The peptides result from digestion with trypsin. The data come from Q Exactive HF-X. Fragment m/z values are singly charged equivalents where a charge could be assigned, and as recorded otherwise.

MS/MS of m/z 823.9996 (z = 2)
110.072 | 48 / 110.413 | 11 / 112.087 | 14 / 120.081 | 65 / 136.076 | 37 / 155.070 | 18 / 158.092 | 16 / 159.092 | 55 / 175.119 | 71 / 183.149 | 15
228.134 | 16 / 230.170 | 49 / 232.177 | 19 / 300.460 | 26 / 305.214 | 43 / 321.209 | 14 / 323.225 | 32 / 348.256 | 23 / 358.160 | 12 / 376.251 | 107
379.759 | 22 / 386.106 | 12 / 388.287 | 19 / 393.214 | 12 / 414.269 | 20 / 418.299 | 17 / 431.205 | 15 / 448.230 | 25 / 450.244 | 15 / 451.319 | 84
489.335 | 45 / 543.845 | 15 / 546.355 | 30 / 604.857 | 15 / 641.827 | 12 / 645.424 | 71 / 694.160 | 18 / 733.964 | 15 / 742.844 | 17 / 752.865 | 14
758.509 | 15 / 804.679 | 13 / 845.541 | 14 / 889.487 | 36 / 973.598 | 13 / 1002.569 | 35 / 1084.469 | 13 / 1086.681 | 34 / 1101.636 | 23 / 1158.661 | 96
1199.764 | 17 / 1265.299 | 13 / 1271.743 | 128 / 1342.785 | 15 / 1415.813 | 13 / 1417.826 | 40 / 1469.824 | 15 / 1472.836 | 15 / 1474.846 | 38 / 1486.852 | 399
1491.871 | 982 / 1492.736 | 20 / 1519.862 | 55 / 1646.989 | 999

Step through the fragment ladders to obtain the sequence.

Given a precursor m/z of 823.9996 and a charge of 2+, the neutral mass equals 1645.985 Da.

Take water plus a proton (19.018) as the start and read the y series from the C-terminus:
y1 175.119: +156.101 = R
y3 448.230: +273.111 = a gap that could be C(+57.02) + L/I, or S + W
y? 889.487: +441.257 = an unassigned stretch
y? 1002.569: +113.082 = L/I
y? 1101.636: +99.067 = V
y? 1158.661: +57.025 = G
y? 1271.743: +113.082 = L/I
Gap from the last y ion to MH+: 375.25 = A with the terminal +304.21

The b ions, taken from the N-terminus, build up from a proton (1.007):
b1 376.251: +375.244 = A with the terminal +304.21
b2 489.335: +113.084 = L/I
b3 546.355: +57.020 = G
b4 645.424: +99.069 = V
b5 758.509: +113.085 = L/I
b6 845.541: +87.032 = S
b7 973.598: +128.057 = Q
b8 1086.681: +113.083 = L/I
b9 1199.764: +113.083 = L/I
What remains between the final b ion and the whole peptide (MH+, less water)? 429.22 = an unassigned stretch

That gives [+304.2071]-ALGVLSQLL<gap 273.111>R; these steps do not settle the rest. Each L may be isoleucine.

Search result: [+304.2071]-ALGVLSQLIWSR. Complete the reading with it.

273.111: WS, 273.111 by calculation
The peptide's calculated mass is 1645.984 Da.

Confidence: 99%
Identified fragments: Imm-R-NH3 = 112.087 | y1-NH3 = 158.092 | Imm-W = 159.092 | y1 = 175.119 | intact tag = 305.214 | a1 = 348.256 | b1 = 376.251 | y6-NH3++ = 393.214 | y3-NH3 = 431.205 | y3 = 448.230 | b2 = 489.335 | b3 = 546.355 | b4 = 645.424 | b5 = 758.509 | b6 = 845.541 | y7 = 889.487 | b7 = 973.598 | y8 = 1002.569 | b8 = 1086.681 | y9 = 1101.636 | y10 = 1158.661 | b9 = 1199.764 | y11 = 1271.743 | parent = 1646.989